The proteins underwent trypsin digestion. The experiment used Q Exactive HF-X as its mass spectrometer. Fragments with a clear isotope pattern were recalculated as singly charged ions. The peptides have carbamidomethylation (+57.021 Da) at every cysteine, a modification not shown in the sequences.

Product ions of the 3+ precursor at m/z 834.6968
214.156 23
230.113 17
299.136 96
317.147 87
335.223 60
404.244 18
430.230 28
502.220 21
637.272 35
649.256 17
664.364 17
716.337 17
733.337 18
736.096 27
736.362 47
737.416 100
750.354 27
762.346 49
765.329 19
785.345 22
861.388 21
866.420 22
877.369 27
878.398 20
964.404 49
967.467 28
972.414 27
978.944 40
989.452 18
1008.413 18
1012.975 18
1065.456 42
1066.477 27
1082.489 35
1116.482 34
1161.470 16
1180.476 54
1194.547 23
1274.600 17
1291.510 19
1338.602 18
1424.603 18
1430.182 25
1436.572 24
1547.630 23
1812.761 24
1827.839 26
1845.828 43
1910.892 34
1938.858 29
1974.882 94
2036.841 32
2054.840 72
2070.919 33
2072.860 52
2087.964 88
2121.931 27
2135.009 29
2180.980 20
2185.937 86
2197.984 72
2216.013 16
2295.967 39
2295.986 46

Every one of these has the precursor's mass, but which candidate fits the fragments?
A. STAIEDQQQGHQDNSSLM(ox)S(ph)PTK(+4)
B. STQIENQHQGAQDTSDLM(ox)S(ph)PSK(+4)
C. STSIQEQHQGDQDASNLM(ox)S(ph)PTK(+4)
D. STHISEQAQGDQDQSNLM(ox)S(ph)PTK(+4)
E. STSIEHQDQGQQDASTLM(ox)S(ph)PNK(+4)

B. Totals of matched b and y ions: 1 for A, 16 for B, 0 for C, 0 for D and 0 for E.

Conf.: confident, 98%
Peak annotations: 335.22 is y3, 502.22 is y4, 649.26 is y5, 762.35 is y6, 877.37 is y7, 964.40 is y8, 1065.46 is y9, 1180.48 is y10, 1436.57 is y13, 972.41 is y17++, 2072.86 is y18, 2185.94 is y19, 317.15 is b3, 430.23 is b4, 1066.48 is b9, 1194.55 is b11, 404.24 is y4-H3PO4, 664.36 is y6-H3PO4, 866.42 is y8-H3PO4, 967.47 is y9-H3PO4, 1082.49 is y10-H3PO4, 1116.48 is y10-CH4SO, 1291.51 is y11-NH3, 1338.60 is y13-H3PO4, 1547.63 is y14-NH3, 1812.76 is y16-NH3, 1845.83 is y17-H3PO4, 1974.88 is y18-H3PO4, 2054.84 is y18-H2O, 2087.96 is y19-H3PO4, 2121.93 is y19-CH4SO, 2216.01 is y20-H3PO4, 2295.99 is y20-H2O, 299.14 is b3-H2O, 230.11 is TQ internal